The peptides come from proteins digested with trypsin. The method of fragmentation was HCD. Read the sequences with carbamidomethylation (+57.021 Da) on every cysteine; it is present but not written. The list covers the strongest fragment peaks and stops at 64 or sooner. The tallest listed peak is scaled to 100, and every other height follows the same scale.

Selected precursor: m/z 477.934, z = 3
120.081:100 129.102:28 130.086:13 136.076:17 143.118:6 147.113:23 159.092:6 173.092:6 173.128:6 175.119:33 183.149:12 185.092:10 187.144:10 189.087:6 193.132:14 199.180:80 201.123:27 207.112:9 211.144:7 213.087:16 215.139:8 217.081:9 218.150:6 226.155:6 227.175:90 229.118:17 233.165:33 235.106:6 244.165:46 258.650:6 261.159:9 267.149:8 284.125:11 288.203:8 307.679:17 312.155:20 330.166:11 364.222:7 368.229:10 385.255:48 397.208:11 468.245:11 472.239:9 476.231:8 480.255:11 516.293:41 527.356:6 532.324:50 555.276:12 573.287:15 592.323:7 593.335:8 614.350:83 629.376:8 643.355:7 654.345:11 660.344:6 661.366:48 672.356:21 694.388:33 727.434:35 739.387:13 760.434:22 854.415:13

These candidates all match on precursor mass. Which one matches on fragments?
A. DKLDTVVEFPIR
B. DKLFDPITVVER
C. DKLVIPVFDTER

A. Matches (b and y ions) = 10 for A, 1 for B and 1 for C.

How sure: confident, 98%
Fragment annotation:
  120.08 imm. F
  532.32 y4
  661.37 y5
  385.26 y3
  175.12 y1
  760.43 y6
  672.36 b6
  312.16 internal-LDT-18
  573.29 b5
  193.13 y3^2+
  555.28 b5-18
  654.35 b6-18
  330.17 internal-LDT
  368.23 y3-17
  472.24 b4
  288.20 y2
  643.36 y5-18